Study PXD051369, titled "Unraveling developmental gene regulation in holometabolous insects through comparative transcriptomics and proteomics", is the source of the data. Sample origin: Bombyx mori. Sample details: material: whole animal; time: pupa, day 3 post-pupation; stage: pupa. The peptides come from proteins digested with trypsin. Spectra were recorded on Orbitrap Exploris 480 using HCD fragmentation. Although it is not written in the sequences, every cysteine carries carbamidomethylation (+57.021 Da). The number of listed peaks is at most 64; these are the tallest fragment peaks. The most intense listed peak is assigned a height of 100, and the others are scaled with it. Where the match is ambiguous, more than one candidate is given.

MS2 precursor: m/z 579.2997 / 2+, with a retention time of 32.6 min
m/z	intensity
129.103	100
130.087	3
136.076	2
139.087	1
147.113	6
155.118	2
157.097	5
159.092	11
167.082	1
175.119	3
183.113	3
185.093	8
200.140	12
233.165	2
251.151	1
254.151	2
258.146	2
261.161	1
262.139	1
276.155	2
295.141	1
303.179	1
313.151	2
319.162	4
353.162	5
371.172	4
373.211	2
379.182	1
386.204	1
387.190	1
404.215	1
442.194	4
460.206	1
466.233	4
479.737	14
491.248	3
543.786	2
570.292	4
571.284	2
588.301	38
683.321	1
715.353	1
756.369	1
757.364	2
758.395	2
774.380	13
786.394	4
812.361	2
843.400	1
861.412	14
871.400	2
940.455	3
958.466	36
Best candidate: AKPSWPSQEK (confident, 99%)
Molecular formula: C52H80N14O16
Mass error: -2.4 ppm
Intensity explained: 87%
Bonds covered: 9 of 9
Order taken from the database: none
Identified fragments: [(147.113, "y1"), (276.155, "y2"), (404.215, "y3"), (491.248, "y4"), (588.301, "y5"), (774.380, "y6"), (861.412, "y7"), (958.466, "y8"), (479.737, "y8^2+"), (543.786, "y9^2+"), (200.140, "b2"), (129.103, "y1-H2O"), (130.087, "y1-NH3"), (258.146, "y2-H2O"), (386.204, "y3-H2O"), (387.190, "y3-NH3"), (756.369, "y6-H2O"), (379.182, "y6-NH3^2+"), (843.400, "y7-H2O"), (940.455, "y8-H2O"), (183.113, "b2-NH3"), (157.097, "int(PS-CO)"), (167.082, "int(PS-H2O)"), (185.093, "int(PS)"), (295.141, "int(PSQ-H2O)"), (313.151, "int(PSQ)"), (353.162, "int(PSW-H2O)"), (371.172, "int(PSW)"), (442.194, "int(PSQE)"), (683.321, "int(PSWPSQ)"), (159.092, "imm. W")]